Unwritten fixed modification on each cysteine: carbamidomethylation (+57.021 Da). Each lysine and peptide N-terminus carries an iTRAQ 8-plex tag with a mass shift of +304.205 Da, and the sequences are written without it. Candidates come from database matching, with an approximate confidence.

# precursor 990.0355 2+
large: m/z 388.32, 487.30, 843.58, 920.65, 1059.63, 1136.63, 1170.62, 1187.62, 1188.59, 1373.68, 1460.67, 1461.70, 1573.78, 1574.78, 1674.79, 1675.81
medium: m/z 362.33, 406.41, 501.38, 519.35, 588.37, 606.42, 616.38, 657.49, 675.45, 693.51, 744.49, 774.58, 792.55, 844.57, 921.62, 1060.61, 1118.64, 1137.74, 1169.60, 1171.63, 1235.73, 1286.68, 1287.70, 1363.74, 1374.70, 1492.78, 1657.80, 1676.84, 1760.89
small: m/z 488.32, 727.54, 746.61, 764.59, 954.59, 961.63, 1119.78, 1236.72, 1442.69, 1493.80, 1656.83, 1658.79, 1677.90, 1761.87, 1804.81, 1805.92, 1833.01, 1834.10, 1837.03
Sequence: TLSSVQSEVQEALQR 99%
Modifications: only the fixed ones; Elemental formula: C76[13C]7H143N24[15N]O30; Monoisotopic mass: 1978.0638 Da; Precursor error: -3.7 ppm; Bond coverage: 11 of 14; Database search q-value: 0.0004; Residues whose order the peaks leave open: S7-E8, A12-Q14
Fragment assignments:
406.41: b_1+
487.30: y_4+
488.32: y_4+ 13C
501.38: b_2-H2O+
519.35: b_2+
588.37: b_3-H2O+
606.42: b_3+
616.38: y_5+
675.45: b_4-H2O+
693.51: b_4+
727.54: y_6-NH3+
744.49: y_6+
764.59: a_5+
774.58: b_5-H2O+
792.55: b_5+
843.58: y_7+
844.57: y_7+ 13C
920.65: b_6+
921.62: b_6+ 13C
954.59: y_8-H2O+
1059.63: y_9+
1060.61: y_9+ 13C
1118.64: b_8-H2O+
1119.78: b_8-H2O+ 13C
1136.63: b_8+
1137.74: b_8+ 13C
1169.60: y_10-H2O+
1187.62: y_10+
1188.59: y_10+ 13C
1235.73: b_9+
1236.72: b_9+ 13C
1286.68: y_11+
1287.70: y_11+ 13C
1363.74: b_10+
1373.68: y_12+
1374.70: y_12+ 13C
1442.69: y_13-H2O+
1460.67: y_13+
1461.70: y_13+ 13C
1492.78: b_11+
1493.80: b_11+ 13C
1573.78: y_14+
1574.78: y_14+ 13C
1804.81: b_14+
1805.92: b_14+ 13C

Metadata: The biological material was derived from Rattus rattus. Sample details: material: INS-1E insulinoma cells; strain: INS-1E. Proteins were cut into peptides with trypsin. Spectra from LTQ Orbitrap Velos, fragmentation method CID. Fragment tolerance: 0.5 m/z.